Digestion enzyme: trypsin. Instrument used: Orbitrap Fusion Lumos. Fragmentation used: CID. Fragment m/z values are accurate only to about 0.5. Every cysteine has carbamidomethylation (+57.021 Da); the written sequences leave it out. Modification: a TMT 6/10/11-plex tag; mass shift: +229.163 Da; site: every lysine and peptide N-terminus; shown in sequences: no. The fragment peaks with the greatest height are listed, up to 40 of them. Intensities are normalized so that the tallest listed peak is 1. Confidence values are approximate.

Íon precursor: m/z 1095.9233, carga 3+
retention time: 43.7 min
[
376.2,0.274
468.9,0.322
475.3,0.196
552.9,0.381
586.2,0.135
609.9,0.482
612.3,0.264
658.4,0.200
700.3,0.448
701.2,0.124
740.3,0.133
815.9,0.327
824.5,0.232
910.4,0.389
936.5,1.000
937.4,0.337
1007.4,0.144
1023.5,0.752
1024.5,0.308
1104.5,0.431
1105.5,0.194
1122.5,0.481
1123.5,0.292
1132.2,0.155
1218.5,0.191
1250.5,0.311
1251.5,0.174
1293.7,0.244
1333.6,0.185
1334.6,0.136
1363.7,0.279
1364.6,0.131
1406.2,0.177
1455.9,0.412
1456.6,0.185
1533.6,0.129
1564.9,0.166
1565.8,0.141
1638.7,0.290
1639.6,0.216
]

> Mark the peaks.
- y1, 376.2
- y6++, 468.9
- y2, 475.3
- y8++, 552.9
- b3, 586.2
- y9++, 609.9
- y3, 612.3
- b4, 700.3
- b4 iso1, 701.2
- y4, 740.3
- y12++, 824.5
- b6, 910.4
- y6, 936.5
- y6 iso1, 937.4
- y7, 1007.4
- b7, 1023.5
- b7 iso1, 1024.5
- y8, 1104.5
- b8, 1122.5
- b8 iso1, 1123.5
- y17++, 1132.2
- y9, 1218.5
- b9, 1250.5
- b9 iso1, 1251.5
- y20++, 1293.7
- y10, 1333.6
- y10 iso1, 1334.6
- b10, 1363.7
- b10 iso1, 1364.6
- b22++, 1406.2
- b23++, 1455.9
- b12, 1638.7
- b12 iso1, 1639.6

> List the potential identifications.
DLQNPIIVQLCDQWDNPAPVQHVK (0.99)

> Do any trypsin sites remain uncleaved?
Zero missed sites.